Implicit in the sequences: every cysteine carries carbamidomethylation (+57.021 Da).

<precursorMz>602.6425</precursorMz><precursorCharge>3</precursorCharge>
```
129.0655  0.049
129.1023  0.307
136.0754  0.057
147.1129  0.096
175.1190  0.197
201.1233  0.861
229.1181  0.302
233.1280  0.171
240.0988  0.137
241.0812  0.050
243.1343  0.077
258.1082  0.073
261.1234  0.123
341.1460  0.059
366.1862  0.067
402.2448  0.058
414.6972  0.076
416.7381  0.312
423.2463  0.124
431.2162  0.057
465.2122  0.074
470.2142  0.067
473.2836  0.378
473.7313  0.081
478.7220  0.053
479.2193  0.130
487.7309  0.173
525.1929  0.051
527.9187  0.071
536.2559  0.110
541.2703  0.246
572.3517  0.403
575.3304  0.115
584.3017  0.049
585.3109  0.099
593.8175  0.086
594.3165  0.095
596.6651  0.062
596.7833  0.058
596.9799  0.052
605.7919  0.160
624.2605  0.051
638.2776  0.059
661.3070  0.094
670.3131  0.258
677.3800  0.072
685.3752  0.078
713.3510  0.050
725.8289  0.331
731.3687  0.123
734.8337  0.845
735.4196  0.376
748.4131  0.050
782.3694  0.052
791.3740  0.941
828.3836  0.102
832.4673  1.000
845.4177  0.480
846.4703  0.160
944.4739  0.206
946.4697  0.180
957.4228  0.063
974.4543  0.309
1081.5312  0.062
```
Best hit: SRKTEENEPYVANLR
How sure: very strong, 99%
Chemical formula: C76H124N24O27; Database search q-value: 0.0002; Taxon: Dicentrarchus labrax; Observed mass: 1804.906 Da
Peak identities:
- y1 +R, 175.1190
- y3 +NL, 402.2448
- y5 +VA, 572.3517
- y6 +Y, 735.4196
- y7 +P, 832.4673
- y7 2+, 416.7381
- b4, 473.2836
- b6 +EE, 731.3687
- b6 2+, 366.1862
- b7 +N, 845.4177
- b8 +E, 974.4543
- b8 2+, 487.7309
- b9 2+ +P, 536.2559
- b6-H2O, 713.3510
- b7-NH3, 828.3836
- b7-NH3 2+, 414.6972
- b8-NH3, 957.4228
- b8-H2O 2+, 478.7220
- b8-NH3 2+, 479.2193
- int(NEP), 341.1460
- imm(Y), 136.0754

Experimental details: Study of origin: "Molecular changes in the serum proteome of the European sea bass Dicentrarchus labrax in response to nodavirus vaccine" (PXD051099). The sample under study is from Dicentrarchus labrax. The proteins were cleaved with trypsin. The experiment used Orbitrap Exploris 480 as its mass spectrometer.